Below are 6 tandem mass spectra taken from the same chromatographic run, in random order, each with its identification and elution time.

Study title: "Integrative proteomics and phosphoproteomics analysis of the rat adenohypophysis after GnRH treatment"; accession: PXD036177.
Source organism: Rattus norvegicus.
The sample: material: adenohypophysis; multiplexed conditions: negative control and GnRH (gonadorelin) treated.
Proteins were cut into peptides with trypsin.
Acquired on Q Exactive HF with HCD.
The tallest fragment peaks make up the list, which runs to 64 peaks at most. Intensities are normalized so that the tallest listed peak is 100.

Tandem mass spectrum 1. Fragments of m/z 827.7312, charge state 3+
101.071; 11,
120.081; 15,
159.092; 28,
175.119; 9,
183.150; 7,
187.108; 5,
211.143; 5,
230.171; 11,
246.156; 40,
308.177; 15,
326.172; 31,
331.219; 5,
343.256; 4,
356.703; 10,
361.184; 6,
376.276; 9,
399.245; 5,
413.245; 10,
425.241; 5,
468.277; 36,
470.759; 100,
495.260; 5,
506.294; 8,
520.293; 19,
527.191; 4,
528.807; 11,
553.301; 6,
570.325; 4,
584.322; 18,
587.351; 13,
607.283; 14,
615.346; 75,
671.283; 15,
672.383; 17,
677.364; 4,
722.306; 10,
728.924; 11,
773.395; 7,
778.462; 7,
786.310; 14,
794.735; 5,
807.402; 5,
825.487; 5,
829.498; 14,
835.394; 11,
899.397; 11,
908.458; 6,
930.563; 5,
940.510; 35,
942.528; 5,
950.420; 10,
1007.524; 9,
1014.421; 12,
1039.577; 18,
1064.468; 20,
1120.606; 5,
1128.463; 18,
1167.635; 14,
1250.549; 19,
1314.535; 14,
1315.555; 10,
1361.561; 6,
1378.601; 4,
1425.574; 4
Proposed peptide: [+229.1629]-THFPLDVQWNDLDYM[+15.9949]DAR
Conf.: 99%
Other possibilities: -
Peak assignments:
175.119 y1
246.156 y2
361.184 y3
671.283 y5
786.310 y6
899.397 y7
1014.421 y8
1128.463 y9
1314.535 y10
331.219 b1
468.277 b2
615.346 b3
308.177 b3 2+
356.703 b4 2+
825.487 b5
413.245 b5 2+
940.510 b6
470.759 b6 2+
1039.577 b7
520.293 b7 2+
1167.635 b8
584.322 b8 2+
677.364 b9 2+
607.283 y5-CH4SO
835.394 y7-CH4SO
950.420 y8-CH4SO
1064.468 y9-CH4SO
1250.549 y10-CH4SO
1378.601 y11-CH4SO
1425.574 y11-NH3
587.351 a3
183.150 int(PL-CO)
211.143 int(PL)
326.172 int(PLD)
425.241 int(PLDV)
553.301 int(PLDVQ)
101.071 Q immonium
120.081 F immonium
159.092 W immonium
230.171 tag ion
tR = 47.0 min

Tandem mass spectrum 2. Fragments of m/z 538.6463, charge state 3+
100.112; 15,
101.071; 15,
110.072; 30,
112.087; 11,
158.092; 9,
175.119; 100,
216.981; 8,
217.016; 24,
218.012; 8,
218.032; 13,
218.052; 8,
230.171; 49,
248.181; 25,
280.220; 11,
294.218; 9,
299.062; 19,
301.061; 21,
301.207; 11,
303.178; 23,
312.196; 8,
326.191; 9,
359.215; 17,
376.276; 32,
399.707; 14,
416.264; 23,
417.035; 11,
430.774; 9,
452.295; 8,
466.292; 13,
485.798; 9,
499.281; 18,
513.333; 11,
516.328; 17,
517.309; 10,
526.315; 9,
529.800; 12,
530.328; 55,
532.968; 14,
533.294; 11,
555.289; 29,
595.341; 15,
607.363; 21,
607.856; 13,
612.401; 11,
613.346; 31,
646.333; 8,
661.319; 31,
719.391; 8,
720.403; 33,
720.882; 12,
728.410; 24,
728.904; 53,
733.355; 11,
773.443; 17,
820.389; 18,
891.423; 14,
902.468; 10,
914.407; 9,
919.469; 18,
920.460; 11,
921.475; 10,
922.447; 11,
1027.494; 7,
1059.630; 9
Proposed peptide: [+229.1629]-K[+229.1629]IC[+57.0215]AQPGPER
Conf.: 99%
Other possibilities: -
Peak assignments:
175.119 y1
555.289 y5
914.407 y8
1027.494 y9
294.218 b1 2+
430.774 b3 2+
466.292 b4 2+
1059.630 b5
530.328 b5 2+
607.363 b7 2+
720.403 b9 2+
158.092 y1-NH3
532.968 precursor-NH3 3+
101.071 Q immonium
112.087 R-NH3 immonium
230.171 tag ion
tR = 17.3 min

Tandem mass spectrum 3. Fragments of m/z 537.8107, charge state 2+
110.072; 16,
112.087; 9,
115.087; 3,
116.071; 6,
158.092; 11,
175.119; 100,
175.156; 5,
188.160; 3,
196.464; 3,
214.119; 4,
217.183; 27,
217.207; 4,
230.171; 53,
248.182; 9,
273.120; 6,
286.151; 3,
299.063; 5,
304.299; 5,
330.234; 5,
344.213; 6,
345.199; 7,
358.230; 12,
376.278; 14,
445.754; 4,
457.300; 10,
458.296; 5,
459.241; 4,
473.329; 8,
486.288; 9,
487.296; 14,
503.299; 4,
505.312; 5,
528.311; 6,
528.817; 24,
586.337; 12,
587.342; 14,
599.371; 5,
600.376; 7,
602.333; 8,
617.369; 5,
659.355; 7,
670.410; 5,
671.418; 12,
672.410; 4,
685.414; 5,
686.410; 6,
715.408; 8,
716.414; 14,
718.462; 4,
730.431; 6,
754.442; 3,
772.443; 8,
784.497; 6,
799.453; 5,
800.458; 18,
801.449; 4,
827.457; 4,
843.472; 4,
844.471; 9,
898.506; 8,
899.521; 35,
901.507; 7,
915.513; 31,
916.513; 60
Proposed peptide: [+229.1629]-DNISLQR
Conf.: 95%
Other possibilities: -
Peak assignments:
175.119 y1
503.299 y4
730.431 y6
345.199 b1
459.241 b2
659.355 b4
772.443 b5
158.092 y1-NH3
286.151 y2-NH3
754.442 b5-H2O
112.087 R-NH3 immonium
230.171 tag ion
tR = 20.4 min

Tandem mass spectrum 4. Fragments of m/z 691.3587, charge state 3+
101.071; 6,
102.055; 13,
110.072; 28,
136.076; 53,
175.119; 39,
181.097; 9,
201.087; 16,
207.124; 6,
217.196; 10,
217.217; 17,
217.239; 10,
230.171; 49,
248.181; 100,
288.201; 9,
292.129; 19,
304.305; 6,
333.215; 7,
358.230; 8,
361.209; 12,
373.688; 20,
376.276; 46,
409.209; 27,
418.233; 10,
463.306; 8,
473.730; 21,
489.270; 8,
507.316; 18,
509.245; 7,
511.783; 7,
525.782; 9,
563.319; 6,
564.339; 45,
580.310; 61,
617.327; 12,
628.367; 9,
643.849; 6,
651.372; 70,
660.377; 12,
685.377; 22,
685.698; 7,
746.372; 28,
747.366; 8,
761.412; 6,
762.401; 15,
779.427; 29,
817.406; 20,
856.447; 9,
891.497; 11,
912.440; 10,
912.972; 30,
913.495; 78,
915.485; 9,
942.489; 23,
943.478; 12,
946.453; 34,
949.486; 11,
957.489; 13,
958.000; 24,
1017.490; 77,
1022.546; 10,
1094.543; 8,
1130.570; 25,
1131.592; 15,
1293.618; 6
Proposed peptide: [+229.1629]-QMQEAEAIYQSGMK[+229.1629]
Conf.: 99%
Other possibilities: -
Peak assignments:
376.276 y1
507.316 y2
564.339 y3
651.372 y4
779.427 y5
942.489 y6
358.230 b1
489.270 b2
617.327 b3
746.372 b4
817.406 b5
946.453 b6
1017.490 b7
1130.570 b8
1293.618 b9
761.412 y5-H2O
762.401 y5-NH3
101.071 Q immonium
102.055 E immonium
136.076 Y immonium
230.171 tag ion
tR = 39.9 min

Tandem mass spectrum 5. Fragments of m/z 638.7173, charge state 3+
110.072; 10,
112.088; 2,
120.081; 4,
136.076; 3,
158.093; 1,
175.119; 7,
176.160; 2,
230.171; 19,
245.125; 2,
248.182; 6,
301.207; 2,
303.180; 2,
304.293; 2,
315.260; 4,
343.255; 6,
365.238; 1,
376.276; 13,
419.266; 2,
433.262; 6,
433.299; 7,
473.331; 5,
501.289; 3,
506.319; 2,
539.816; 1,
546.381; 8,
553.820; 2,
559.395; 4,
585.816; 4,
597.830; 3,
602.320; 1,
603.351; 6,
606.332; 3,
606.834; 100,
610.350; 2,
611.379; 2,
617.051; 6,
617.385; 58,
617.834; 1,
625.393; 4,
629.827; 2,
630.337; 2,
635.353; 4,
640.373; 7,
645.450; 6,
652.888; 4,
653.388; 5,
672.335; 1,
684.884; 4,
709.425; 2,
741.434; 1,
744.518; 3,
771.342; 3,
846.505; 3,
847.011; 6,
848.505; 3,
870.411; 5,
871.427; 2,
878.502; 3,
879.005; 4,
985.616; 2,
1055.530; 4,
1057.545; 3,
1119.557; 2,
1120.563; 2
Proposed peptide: [+229.1629]-YK[+229.1629]DM[+15.9949]GTVVLGK[+229.1629]
Conf.: 99%
Other possibilities: -
Peak assignments:
376.276 y1
433.299 y2
546.381 y3
645.450 y4
744.518 y5
433.262 b3 2+
585.816 b6 2+
635.353 b7 2+
684.884 b8 2+
365.238 a1
617.385 precursor-CH4SO 3+
136.076 Y immonium
230.171 tag ion
tR = 32.5 min

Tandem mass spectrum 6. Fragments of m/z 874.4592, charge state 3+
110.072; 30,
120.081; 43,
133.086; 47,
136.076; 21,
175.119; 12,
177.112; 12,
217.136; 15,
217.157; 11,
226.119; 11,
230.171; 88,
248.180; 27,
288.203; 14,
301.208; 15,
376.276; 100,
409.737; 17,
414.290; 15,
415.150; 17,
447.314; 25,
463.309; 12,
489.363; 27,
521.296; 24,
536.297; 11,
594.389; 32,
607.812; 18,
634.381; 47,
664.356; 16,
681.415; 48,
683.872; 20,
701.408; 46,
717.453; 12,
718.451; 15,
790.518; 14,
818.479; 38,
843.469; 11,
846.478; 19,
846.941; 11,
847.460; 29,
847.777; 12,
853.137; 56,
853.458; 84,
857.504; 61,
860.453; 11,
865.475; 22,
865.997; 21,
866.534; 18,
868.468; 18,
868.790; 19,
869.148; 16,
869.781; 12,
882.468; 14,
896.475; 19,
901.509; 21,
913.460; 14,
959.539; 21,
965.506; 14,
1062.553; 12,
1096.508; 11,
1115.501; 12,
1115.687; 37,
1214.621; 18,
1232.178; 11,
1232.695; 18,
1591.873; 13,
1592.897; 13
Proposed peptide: [+229.1629]-AIGTEPDSDVLSEIM[+15.9949]HSFAK[+229.1629]
Conf.: 99%
Other possibilities: -
Peak assignments:
376.276 y1
447.314 y2
594.389 y3
681.415 y4
818.479 y5
409.737 y5 2+
965.506 y6
301.208 b1
414.290 b2
701.408 b5
1214.621 b10
901.509 y6-CH4SO
868.468 precursor-H2O 3+
868.790 precursor-NH3 3+
415.150 int(PDSD)
110.072 H immonium
120.081 F immonium
230.171 tag ion
tR = 49.1 min